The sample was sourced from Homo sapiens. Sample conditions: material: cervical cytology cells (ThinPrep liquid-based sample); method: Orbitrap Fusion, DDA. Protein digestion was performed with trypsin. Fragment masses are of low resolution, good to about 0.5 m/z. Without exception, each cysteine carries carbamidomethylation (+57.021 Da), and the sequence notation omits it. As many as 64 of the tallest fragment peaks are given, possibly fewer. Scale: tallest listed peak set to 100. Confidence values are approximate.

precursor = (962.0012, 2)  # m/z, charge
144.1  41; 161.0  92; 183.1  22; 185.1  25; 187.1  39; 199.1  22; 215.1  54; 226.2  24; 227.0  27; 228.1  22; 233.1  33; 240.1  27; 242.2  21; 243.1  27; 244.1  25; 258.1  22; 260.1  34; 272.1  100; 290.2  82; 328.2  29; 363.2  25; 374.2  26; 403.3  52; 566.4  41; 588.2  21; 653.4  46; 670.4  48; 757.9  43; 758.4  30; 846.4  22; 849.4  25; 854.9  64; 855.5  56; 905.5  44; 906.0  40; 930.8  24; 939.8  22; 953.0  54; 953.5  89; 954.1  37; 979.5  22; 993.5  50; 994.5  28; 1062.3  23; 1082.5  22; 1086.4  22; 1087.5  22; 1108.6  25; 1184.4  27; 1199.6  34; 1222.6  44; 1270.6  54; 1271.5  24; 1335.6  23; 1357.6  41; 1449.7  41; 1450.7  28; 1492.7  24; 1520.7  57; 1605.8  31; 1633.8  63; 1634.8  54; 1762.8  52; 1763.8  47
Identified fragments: -
Likeliest peptide: unassigned